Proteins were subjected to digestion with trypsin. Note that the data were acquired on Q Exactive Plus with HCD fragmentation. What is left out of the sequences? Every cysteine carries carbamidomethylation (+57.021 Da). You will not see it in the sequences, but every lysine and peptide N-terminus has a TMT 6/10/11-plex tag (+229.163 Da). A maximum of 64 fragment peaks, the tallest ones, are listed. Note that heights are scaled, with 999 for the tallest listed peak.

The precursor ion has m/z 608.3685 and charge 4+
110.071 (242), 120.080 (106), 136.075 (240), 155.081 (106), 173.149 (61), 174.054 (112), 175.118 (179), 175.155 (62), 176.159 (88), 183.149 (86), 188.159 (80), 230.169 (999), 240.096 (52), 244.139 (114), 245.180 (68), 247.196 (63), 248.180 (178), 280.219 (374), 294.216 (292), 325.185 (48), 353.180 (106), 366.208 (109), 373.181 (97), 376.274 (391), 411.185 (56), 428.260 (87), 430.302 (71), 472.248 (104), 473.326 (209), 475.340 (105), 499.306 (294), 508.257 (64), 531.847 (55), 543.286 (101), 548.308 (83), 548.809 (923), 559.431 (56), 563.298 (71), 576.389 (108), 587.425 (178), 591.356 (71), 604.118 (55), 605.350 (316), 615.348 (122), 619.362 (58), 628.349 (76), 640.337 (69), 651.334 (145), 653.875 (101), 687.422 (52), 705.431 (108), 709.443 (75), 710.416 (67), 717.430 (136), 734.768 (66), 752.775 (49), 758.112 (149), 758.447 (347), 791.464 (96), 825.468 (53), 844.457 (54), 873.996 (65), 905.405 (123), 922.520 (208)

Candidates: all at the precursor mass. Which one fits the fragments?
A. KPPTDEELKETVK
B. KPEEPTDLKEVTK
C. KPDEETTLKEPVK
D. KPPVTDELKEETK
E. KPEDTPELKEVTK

A

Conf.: firm
Annotation: 230.169: cleaved tag; 294.216: b1^2; 376.274: y1; 411.185: int. PPTD; 475.340: y2; 499.306: b5^2; 531.847: y5^2; 559.431: a1; 576.389: y3; 587.425: b1; 615.348: y12^3; 628.349: b7^2; 687.422: y4-H2O; 705.431: y4; 717.430: y8^2; 825.468: y10^2; 873.996: y11^2; 922.520: y12^2